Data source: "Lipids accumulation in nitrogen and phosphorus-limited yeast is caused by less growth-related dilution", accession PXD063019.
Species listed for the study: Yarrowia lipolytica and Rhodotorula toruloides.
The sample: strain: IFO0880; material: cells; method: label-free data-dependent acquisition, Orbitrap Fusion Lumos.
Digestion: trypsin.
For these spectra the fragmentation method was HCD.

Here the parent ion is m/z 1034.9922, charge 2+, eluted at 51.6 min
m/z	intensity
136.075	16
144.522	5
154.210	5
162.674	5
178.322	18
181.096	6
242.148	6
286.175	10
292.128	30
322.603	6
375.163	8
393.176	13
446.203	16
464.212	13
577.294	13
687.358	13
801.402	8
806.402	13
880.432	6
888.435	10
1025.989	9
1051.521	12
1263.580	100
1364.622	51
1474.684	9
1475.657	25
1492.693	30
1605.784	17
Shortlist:
- YQTAIQTPDYSNGPSALDK [99%]
PTMs: none; Precursor mass error: -2.4 ppm; Cleavages seen: 10 of 18; Neutral mass: 2067.970 Da; Order taken from the database: Y1-Q2, P8-D9, G13-K19
Explained peaks: y12 (1263.580) | y13 (1364.622) | b2 (292.128) | y14 (1492.693) | y14-NH3 (1475.657) | y15 (1605.784) | imm Y (136.075) | b4-H2O (446.203) | b3 (393.176) | b4 (464.212) | y7 (687.358) | b7 (806.402) | b5 (577.294) | y10 (1051.521) | y9 (888.435) | int TAI (286.175) | precursor-H2O++ (1025.989) | y14-H2O (1474.684) | b3-H2O (375.163) | y8 (801.402) | y17-H2O++ (880.432) | int IQ (242.148)